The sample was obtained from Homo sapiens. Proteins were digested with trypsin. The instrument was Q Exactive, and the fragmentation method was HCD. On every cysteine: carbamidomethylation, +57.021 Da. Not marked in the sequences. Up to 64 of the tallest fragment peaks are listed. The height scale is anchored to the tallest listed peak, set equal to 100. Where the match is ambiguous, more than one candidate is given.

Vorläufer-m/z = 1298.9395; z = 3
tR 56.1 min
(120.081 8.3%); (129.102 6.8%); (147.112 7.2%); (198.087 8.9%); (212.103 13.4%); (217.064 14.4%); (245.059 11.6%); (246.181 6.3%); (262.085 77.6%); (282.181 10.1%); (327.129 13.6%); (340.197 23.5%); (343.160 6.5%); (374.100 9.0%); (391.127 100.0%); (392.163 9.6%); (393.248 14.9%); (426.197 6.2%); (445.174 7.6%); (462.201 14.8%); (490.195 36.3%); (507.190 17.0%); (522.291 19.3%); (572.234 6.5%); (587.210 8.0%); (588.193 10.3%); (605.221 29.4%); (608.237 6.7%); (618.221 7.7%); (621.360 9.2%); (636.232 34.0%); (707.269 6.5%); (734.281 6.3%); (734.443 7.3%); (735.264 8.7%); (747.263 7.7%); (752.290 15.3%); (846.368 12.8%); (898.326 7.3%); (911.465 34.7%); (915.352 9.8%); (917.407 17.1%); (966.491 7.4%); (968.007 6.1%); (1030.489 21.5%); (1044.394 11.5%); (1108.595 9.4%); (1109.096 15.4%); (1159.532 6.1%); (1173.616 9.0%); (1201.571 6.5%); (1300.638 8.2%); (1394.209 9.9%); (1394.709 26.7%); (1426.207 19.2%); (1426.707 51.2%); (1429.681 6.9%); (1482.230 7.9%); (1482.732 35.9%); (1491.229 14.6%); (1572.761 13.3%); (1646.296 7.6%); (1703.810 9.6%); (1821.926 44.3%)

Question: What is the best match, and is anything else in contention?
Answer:
1. M(+15.99)NEVDFYEPFM(+15.99)DEPIAIPNKPYTEEELVEFVK, probability 0.99

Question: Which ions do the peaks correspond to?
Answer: 120.081 (Imm-F), 129.102 (y1-H2O+), 147.112 (y1+), 198.087 (b2-CH4SO+), 212.103 (int. PN), 245.059 (b2-NH3+), 246.181 (y2+), 262.085 (b2+), 282.181 (int. PIA), 327.129 (b3-CH4SO+), 340.197 (int. PNK), 343.160 (int. NEV), 374.100 (b3-NH3+), 391.127 (b3+), 392.163 (int. PFM(+15.99)), 393.248 (y3+), 426.197 (b4-CH4SO+), 462.201 (a4+), 490.195 (b4+), 507.190 (int. PFM(+15.99)D), 522.291 (y4+), 587.210 (b5-H2O+), 588.193 (b5-NH3+), 605.221 (b5+), 621.360 (y5+), 636.232 (int. PFM(+15.99)DE), 734.281 (b6-H2O+), 734.443 (y6+), 735.264 (b6-NH3+), 752.290 (b6+), 898.326 (b7-NH3+), 911.465 (y15++), 915.352 (b7+), 968.007 (y16++), 1044.394 (b8+), 1108.595 (y19++), 1109.096 (y19++ iso1), 1394.209 (y24-CH4SO++), 1394.709 (y24-CH4SO++ iso1), 1426.207 (y24++), 1426.707 (y24++ iso1), 1482.732 (y12+), 1821.926 (y15+)

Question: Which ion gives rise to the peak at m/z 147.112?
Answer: That peak, m/z 147.112, is y1+: the last residue (K), charge 1+.

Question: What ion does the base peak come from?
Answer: mz=391.127; ion=b3+; description=the first 3 residues (MNE), charge 1+

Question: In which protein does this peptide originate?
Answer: Calsequestrin-2 (CASQ2, O14958), residues 211 to 242.

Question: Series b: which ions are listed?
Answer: b2, b3, b4, b5, b6, b7 and b8.